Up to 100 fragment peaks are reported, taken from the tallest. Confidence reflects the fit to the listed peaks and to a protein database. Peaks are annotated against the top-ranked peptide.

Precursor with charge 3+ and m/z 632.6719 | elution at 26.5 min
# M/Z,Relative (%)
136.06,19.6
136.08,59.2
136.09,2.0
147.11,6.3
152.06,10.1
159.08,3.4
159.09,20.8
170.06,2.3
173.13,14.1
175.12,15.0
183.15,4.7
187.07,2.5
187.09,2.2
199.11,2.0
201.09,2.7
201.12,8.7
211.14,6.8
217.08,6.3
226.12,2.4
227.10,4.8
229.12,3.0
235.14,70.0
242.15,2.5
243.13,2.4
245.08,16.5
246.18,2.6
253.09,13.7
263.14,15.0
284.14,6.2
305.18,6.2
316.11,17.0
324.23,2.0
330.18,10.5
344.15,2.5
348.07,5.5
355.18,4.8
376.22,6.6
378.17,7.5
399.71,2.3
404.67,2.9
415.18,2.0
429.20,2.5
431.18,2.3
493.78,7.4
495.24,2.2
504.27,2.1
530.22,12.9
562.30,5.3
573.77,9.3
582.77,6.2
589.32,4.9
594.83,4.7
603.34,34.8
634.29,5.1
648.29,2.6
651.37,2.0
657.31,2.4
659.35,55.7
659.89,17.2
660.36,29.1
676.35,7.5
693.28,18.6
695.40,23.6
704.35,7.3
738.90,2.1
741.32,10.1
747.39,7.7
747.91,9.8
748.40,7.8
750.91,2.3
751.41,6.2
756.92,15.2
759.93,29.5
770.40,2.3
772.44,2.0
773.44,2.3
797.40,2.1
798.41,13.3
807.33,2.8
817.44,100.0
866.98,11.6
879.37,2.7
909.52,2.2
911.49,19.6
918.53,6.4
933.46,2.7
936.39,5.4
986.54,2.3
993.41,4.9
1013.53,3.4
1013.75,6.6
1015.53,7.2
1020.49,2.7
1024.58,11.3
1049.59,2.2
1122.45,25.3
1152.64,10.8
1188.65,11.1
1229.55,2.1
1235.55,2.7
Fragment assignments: 175.12 is y1 +R; 603.34 is y10²⁺; 659.89 is y11²⁺ +L; 695.40 is y12²⁺ +A; 759.93 is y13²⁺ +E; 817.44 is y14²⁺ +D; 866.98 is y15²⁺ +V; 263.14 is b2 +YV; 378.17 is b3 +D; 1188.65 is y10-NH3; 594.83 is y10-NH3²⁺; 651.37 is y11-NH3²⁺; 750.91 is y13-H2O²⁺; 751.41 is y13-NH3²⁺; 235.14 is a2; 183.15 is LP-CO internal; 201.09 is EA internal; 211.14 is LP internal; 217.08 is DE-CO internal; 245.08 is DE internal; 316.11 is DEA internal; 344.15 is VDE internal; 415.18 is VDEA internal; 429.20 is DEAL internal; 136.08 is immonium Y
Hits:
  YVDEALPSYARPLFVR, probability 0.90
Molecular formula: C89H134N22O24
Mass error: -0.1 ppm
Explained intensity: 46%
Cleavages seen: 7 of 15
Protein: Very-long-chain acyl-CoA synthetase (CCNA_02384, A0A0H3CAI6)
Location: 522-537
Protein's organism: Caulobacter vibrioides
Neutral mass: 1894.994 Da
Order not shown by the fragments: P7-V15
Likely co-fragmented peptide: EREDYWGGEIPWASAK (3+, m/z 631.96): 147.11 is y1; 305.18 is y3; 376.22 is y4; 530.22 is b4; 562.30 is y5; 659.35 is y6; 693.28 is b5; 879.37 is b6; 936.39 is b7; 993.41 is b8; 1015.53 is y10; 1122.45 is b9

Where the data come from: Sample origin: Caulobacter vibrioides NA1000. Sample conditions: strain: NA1000; material: cells; genotype: wild type; time: exponential phase; medium: PYE; extract: SCX fraction, IMAC phosphopeptide enrichment. Digestion protease: trypsin. Mass spectrometer: Q Exactive. Fragmentation method: HCD.